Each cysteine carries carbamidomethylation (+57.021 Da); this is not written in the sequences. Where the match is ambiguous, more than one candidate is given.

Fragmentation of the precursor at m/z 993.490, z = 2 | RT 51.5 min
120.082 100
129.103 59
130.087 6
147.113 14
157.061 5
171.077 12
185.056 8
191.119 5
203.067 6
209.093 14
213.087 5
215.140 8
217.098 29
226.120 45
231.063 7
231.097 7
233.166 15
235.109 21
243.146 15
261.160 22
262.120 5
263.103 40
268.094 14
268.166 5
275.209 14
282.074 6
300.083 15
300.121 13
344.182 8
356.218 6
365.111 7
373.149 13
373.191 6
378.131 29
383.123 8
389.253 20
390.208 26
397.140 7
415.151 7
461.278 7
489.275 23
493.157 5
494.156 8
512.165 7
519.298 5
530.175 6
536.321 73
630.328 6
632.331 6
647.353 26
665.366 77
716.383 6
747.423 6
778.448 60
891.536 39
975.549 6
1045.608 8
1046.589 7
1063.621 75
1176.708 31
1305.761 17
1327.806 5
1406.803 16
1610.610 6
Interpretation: FDDN[Deamidated]STELATLIEFNKK
ID confidence: 99%
Molecular formula: C88H136N20O32 | Share of listed intensity explained: 70% | Protein: Phospholipase B1, membrane-associated (PLB1, Q6P1J6) | Residues: 587-603 | Measured neutral mass: 1984.965 Da | Residues whose order the peaks leave open: F1-D2, A9-T10
Peak identities:
mz,ion
120.08,F immonium
129.10,y1-H2O
130.09,y1-NH3
147.11,y1
185.06,internal N[Deamidated]S-H2O
203.07,internal N[Deamidated]S
213.09,internal TE-H2O
215.14,internal TL
231.06,internal DD
231.10,internal TE
235.11,a2
243.15,internal NK
262.12,internal FN
263.10,b2
275.21,y2
344.18,internal TEL
356.22,internal LIE
378.13,b3
389.25,y3
493.16,b4
519.30,y4-NH3
536.32,y4
647.35,y5-H2O
665.37,y5
747.42,y13 2+
778.45,y6
891.54,y7
975.55,y8-NH3
1045.61,y9-H2O
1046.59,y9-NH3
1063.62,y9
1176.71,y10
1305.76,y11
1406.80,y12

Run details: In terms of species, the sample is from Homo sapiens. The protease here was trypsin. Fragment ions were generated by HCD.